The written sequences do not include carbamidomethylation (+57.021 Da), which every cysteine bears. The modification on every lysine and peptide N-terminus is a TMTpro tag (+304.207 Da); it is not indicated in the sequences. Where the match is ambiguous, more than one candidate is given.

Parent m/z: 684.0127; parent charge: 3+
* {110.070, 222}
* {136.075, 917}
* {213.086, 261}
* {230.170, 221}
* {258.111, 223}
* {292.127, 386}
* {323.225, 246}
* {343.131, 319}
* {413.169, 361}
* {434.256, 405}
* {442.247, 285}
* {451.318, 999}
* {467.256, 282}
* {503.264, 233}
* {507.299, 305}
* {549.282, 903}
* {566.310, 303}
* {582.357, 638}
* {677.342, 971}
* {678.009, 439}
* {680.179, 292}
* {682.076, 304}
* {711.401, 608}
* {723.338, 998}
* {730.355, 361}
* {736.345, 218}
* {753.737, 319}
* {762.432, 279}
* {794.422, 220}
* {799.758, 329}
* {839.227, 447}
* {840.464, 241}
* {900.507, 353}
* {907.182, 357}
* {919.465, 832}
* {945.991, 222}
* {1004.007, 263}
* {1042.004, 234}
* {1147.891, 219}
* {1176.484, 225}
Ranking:
- EDQLEYQEEMK - very strong, 99%
Molecular formula: C76[13C]14H142N16[15N]4O31S; Calculated monoisotopic mass: 2049.0222 Da; Precursor mass error: -2.9 ppm; Explained intensity: 44%; Cleavages seen: 7 of 10; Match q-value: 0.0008; Organism: Homo sapiens; Neutral mass: 2049.016 Da; Order not shown by the fragments: L4-E5, Y6-E8
Assigned peaks: 451.318 y1; 582.357 y2; 711.401 y3; 434.256 b1; 549.282 b2; 677.342 b3; 919.465 b5; 678.009 precursor-H2O³⁺; 292.127 int YQ; 136.075 Y immonium

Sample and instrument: The sample under study is from Homo sapiens. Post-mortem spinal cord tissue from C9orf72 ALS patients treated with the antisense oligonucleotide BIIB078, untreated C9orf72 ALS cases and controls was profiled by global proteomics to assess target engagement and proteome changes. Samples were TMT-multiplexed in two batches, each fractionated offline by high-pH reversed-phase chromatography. The protease here was trypsin. Instrument: Orbitrap Astral; fragmentation: HCD.